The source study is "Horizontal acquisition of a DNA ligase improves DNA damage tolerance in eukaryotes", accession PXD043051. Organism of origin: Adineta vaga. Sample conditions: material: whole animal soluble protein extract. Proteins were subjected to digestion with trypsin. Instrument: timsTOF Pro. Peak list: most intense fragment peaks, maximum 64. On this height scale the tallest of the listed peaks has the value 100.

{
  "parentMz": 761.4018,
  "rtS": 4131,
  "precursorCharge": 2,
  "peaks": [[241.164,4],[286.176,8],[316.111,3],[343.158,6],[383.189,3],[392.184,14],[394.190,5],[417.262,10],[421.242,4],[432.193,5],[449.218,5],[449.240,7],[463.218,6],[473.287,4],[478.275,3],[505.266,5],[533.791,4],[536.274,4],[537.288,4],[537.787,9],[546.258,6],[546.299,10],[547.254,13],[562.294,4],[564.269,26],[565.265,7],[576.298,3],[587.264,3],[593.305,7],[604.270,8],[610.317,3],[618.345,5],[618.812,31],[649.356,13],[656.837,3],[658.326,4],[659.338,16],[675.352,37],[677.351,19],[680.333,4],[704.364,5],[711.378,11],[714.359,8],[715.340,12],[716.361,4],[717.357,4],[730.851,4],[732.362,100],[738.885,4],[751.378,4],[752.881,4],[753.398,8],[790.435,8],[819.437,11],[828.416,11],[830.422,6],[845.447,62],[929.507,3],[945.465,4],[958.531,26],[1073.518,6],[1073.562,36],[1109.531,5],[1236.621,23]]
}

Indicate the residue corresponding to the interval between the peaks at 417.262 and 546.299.
Delta = 129.037; match: glutamate (E) (residue mass 129.043).

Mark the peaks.
732.36: y6
845.45: y7
675.35: y5
1073.56: y9
618.81: y10++
564.27: b5
958.53: y8
1236.62: y10
677.35: b6
659.34: b6-H2O
392.18: internal IYD
649.36: a6
715.34: y6-NH3
828.42: y7-NH3
417.26: y3
546.30: y4
286.18: b3
714.36: y6-H2O
790.44: b7
449.24: b4
463.22: internal AIYD
546.26: b5-H2O
505.27: internal IYDL
658.33: y5-NH3
752.88: p-NH3++
537.29: y9++
421.24: a4
536.27: a5

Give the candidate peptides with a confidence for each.
  TAIYDLLGEENRK | 0.99

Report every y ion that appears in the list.
y3, y4, y5, y6, y7, y8, y9 and y10.

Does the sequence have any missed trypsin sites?
The chain stayed uncut after R12, which makes 1.